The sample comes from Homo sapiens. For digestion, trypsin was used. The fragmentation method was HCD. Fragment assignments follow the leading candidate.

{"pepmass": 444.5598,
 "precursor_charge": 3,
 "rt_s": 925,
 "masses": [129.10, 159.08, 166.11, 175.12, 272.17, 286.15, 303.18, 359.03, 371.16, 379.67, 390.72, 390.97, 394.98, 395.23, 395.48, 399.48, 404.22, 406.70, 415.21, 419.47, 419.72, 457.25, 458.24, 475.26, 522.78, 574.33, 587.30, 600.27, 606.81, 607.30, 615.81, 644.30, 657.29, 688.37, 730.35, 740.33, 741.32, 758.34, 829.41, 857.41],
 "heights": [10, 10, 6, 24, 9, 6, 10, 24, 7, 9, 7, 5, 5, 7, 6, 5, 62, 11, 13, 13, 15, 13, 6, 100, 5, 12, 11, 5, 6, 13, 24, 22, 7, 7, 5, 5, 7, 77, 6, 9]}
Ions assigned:
* 175.12 = y1 +R
* 303.18 = y2 +Q
* 404.22 = y3 +T
* 475.26 = y4 +A
* 574.33 = y5 +V
* 688.37 = y6 +N
* 522.78 = y9++ +RAE
* 587.30 = y10++ +E
* 615.81 = y11++ +G
* 159.08 = b2 +TG
* 644.30 = b6
* 758.34 = b7 +N
* 379.67 = b7++
* 857.41 = b8 +V
* 286.15 = y2-NH3
* 457.25 = y4-H2O
* 606.81 = y11-H2O++
* 607.30 = y11-NH3++
* 740.33 = b7-H2O
* 741.32 = b7-NH3
* 371.16 = b7-NH3++
* 730.35 = a7
* 829.41 = a8
Putative peptide: TGERAENVATQR (confidence 99%)
Mods: none
Precursor mass error: -1.0 ppm
Bonds covered: 9 of 11
Protein: Zinc finger protein 106 (ZNF106, Q9H2Y7)
Protein's organism: Homo sapiens
Neutral mass: 1330.658 Da
Residues whose order the peaks leave open: R4-E6